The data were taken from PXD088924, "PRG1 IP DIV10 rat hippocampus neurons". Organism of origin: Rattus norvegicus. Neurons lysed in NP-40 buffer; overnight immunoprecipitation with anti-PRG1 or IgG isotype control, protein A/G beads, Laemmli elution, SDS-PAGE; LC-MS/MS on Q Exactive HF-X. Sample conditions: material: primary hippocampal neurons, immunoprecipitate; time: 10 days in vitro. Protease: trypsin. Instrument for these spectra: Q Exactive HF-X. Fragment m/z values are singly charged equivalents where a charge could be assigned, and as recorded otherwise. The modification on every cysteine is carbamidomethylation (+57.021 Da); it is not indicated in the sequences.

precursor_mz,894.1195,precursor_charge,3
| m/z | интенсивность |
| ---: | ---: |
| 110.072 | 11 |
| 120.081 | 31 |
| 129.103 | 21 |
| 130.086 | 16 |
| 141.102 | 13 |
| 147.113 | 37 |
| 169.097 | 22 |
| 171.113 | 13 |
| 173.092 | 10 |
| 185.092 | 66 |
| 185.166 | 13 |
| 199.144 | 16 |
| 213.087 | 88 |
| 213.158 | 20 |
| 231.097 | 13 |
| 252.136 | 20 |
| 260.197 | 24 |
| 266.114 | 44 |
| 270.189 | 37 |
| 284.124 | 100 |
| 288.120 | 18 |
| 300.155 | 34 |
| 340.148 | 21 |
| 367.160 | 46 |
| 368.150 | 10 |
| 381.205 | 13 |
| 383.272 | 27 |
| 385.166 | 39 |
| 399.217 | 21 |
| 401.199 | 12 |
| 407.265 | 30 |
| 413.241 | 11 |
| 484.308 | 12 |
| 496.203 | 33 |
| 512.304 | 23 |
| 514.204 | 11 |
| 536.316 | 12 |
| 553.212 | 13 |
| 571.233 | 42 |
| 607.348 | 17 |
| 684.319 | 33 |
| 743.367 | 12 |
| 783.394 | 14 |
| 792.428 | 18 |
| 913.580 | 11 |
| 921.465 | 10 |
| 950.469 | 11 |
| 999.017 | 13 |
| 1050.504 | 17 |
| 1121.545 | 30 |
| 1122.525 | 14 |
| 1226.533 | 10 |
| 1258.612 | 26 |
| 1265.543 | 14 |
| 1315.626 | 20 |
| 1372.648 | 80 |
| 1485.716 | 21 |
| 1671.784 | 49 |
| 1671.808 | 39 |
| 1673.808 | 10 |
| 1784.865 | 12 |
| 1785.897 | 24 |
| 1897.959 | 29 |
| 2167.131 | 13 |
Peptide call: DPATEGIVLIGEIGGHAEENAAEFLK 99%
Molecular formula: C118H186N30O41
Error: -0.9 ppm
Intensity explained: 77%
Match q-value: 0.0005
From protein: Succinate--CoA ligase [ADP/GDP-forming] subunit alpha, mitochondrial (Suclg1, P13086)
Taxon: Rattus norvegicus
Observed mass: 2679.337 Da
Order not shown by the fragments: D1-P2, G11-E12, N20-A21
Assignments: {"147.113": "y_1", "260.197": "y_2", "407.265": "y_3", "536.316": "y_4", "607.348": "y_5", "792.428": "y_7", "921.465": "y_8", "1050.504": "y_9", "1121.545": "y_10", "1258.612": "y_11", "1315.626": "y_12", "1372.648": "y_13", "1485.716": "y_14", "743.367": "y_14++", "1671.808": "y_16", "1784.865": "y_17", "1897.959": "y_18", "999.017": "y_19++", "2167.131": "y_21", "213.087": "b_2", "284.124": "b_3", "385.166": "b_4", "514.204": "b_5", "571.233": "b_6", "684.319": "b_7", "783.394": "b_8", "129.103": "y_1-H2O", "130.086": "y_1-NH3", "266.114": "b_3-H2O", "367.160": "b_4-H2O", "496.203": "b_5-H2O", "185.092": "a_2", "141.102": "int. PA-CO", "169.097": "int. PA", "171.113": "int. GI", "173.092": "int. AT", "185.166": "int. IV-CO", "213.158": "int. IV", "231.097": "int. TE", "288.120": "int. TEG", "300.155": "int. EGI", "413.241": "int. LIGE", "110.072": "immonium H", "120.081": "immonium F"}